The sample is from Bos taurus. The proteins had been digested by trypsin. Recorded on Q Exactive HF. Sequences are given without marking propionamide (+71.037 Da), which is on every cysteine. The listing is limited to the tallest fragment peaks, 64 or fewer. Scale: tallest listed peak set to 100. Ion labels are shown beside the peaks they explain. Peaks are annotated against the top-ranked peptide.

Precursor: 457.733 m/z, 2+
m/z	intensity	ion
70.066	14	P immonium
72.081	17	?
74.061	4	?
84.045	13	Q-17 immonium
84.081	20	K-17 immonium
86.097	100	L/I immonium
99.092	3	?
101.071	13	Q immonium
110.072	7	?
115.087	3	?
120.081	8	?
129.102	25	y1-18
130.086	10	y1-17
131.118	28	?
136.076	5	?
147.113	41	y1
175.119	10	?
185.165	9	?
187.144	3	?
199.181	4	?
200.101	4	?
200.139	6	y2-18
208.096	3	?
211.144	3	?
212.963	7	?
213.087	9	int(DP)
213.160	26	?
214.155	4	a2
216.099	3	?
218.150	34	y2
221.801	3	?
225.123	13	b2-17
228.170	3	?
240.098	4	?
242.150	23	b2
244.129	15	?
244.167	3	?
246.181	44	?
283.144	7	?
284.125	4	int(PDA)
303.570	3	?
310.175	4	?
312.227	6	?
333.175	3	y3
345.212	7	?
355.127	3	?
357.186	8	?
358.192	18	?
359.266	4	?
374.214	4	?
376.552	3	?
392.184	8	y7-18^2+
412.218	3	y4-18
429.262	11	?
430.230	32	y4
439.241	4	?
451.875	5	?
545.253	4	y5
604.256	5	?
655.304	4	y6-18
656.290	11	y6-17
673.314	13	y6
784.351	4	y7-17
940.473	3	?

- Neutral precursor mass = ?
  913.451 Da; that is (m/z − 1.00728) times 2.

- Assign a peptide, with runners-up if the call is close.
  LQQDPDAK
Confidence: almost certain, 99%
Alternative assignments: none in contention

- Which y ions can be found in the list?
  y1, y2, y3, y4, y5 and y6.